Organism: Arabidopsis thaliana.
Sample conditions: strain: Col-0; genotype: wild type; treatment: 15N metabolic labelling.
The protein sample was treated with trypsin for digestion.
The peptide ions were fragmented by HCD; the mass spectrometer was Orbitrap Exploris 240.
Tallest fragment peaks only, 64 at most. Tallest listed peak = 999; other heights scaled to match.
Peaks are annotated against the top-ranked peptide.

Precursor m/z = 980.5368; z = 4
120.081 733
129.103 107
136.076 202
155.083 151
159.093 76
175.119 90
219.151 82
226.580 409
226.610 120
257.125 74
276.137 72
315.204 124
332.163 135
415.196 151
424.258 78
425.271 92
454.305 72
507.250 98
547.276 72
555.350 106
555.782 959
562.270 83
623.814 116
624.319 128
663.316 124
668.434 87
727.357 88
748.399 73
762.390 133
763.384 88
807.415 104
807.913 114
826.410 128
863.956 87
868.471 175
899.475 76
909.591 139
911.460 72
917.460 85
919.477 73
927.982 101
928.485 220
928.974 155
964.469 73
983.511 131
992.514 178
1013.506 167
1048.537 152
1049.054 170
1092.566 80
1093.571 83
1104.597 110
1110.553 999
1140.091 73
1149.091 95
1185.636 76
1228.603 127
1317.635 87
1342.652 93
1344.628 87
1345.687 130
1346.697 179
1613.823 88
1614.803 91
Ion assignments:
- imm F, 120.08
- y1-H2O, 129.10
- imm Y, 136.08
- internal PG, 155.08
- y3, 315.20
- internal PYA, 332.16
- b4-H2O, 424.26
- internal LNLL, 454.31
- y13(2+), 507.25
- y14-NH3(2+), 547.28
- b5, 555.35
- y14(2+), 555.78
- internal PTGYML, 663.32
- b6, 668.43
- b9, 909.59
- y20-NH3(2+), 911.46
- y13, 1013.51
- y14, 1110.55
- y24(2+), 1140.09
Sequence: TLNLLLLGALSLPTGYMLVPYATFFVPPGTGGGGGGTPAK
Confidence in the match: 0.60